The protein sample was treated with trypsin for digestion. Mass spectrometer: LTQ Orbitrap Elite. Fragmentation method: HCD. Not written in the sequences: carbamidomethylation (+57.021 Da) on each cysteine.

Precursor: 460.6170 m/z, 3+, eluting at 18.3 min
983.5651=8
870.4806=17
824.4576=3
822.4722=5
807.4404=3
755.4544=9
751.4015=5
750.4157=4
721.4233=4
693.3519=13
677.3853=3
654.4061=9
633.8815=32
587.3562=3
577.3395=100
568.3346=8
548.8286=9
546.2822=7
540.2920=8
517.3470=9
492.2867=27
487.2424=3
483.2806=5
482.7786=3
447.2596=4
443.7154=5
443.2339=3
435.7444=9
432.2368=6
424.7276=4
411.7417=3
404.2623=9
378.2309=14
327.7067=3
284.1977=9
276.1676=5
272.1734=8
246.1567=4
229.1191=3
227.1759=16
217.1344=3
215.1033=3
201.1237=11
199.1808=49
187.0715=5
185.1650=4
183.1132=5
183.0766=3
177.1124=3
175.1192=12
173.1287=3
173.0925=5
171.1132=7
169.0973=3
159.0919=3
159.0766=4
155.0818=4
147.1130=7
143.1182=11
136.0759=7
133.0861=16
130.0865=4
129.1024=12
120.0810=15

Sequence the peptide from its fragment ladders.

The precursor, m/z 460.6170 with charge state 3+, has neutral mass 1378.829 Da.

The y ions, taken from the C-terminus, build up from water plus a proton (19.018):
y1 175.1192: +156.1014 = R
y2 276.1676: +101.0484 = T
y3 404.2623: +128.0947 = K
y4 517.3470: +113.0847 = L/I
y5 654.4061: +137.0591 = H
y6 755.4544: +101.0483 = T
y7 870.4806: +115.0262 = D
y8 983.5651: +113.0845 = L/I
From the last y ion to the whole peptide (MH+): 396.27 = an unread stretch

b series from the N-terminal end, starting value H+ (1.007):
b2 227.1759: +226.1686 = a gap consistent with L/I + L/I
b3 284.1977: +57.0218 = G

b 284.1977 plus y 983.5651 differs from the neutral mass plus two protons by 113.08 = L/I

These singly charged ions give only part of the sequence: {226.1686}GLLDTHLKTR. Any L could be I.

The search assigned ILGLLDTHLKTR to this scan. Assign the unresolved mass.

IL accounts for the 226.1686 gap (calc. 226.168).
Peptide mass: 1378.830 Da (calculated).

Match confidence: 0.99
Labelled peaks: 175.1192: y1, 276.1676: y2, 404.2623: y3, 517.3470: y4, 654.4061: y5, 327.7067: y5²⁺, 755.4544: y6, 378.2309: y6²⁺, 870.4806: y7, 435.7444: y7²⁺, 983.5651: y8, 492.2867: y8²⁺, 548.8286: y9²⁺, 577.3395: y10²⁺, 633.8815: y11²⁺, 227.1759: b2, 284.1977: b3, 483.2806: y8-H2O²⁺, 568.3346: y10-H2O²⁺, 199.1808: a2, 143.1182: int. LG-CO, 171.1132: int. LG, 201.1237: int. LD-CO, 229.1191: int. LD